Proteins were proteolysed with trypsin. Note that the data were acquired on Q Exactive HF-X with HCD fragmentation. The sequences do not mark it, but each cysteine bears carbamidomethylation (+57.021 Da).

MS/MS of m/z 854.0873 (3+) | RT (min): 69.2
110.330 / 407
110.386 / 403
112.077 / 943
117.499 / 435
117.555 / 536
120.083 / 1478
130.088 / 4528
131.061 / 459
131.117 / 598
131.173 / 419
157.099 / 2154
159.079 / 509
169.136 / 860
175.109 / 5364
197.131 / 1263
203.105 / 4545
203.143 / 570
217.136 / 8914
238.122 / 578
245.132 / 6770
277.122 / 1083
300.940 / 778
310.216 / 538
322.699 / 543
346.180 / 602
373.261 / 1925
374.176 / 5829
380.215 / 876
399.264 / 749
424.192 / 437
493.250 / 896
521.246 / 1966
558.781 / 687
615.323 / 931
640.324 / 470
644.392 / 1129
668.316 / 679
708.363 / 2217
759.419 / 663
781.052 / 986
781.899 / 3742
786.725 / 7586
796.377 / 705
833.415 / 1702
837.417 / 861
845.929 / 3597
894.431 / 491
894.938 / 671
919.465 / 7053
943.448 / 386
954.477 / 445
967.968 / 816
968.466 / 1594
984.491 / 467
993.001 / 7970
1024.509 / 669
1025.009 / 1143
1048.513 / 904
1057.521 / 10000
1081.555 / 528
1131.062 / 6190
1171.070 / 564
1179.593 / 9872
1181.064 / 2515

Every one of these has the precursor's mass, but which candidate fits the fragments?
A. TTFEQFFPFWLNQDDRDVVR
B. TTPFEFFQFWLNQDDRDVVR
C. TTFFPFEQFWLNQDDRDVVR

Final answer: B, TTPFEFFQFWLNQDDRDVVR.

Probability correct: 0.90
Ion assignments:
| m/z | ion |
|---|---|
| 120.083 | imm. F |
| 175.109 | a2 |
| 203.105 | b2 |
| 217.136 | int PF-28 |
| 245.132 | int PF |
| 277.122 | int FE |
| 322.699 | y5(2+) |
| 346.180 | int TPF |
| 373.261 | y3 |
| 374.176 | int PFE |
| 380.215 | y6(2+) |
| 424.192 | int FEF |
| 493.250 | y8-17(2+) |
| 521.246 | int PFEF |
| 558.781 | y9(2+) |
| 615.323 | y10(2+) |
| 644.392 | y5 |
| 668.316 | int PFEFF |
| 708.363 | y11(2+) |
| 759.419 | y6 |
| 781.899 | y12(2+) |
| 786.725 | y18(3+) |
| 796.377 | int PFEFFQ |
| 837.417 | y13-17(2+) |
| 845.929 | y13(2+) |
| 919.465 | y14(2+) |
| 984.491 | y8-18 |
| 993.001 | y15(2+) |
| 1048.513 | y16-18(2+) |
| 1057.521 | y16(2+) |
| 1131.062 | y17(2+) |
| 1171.070 | y18-17(2+) |
| 1179.593 | y18(2+) |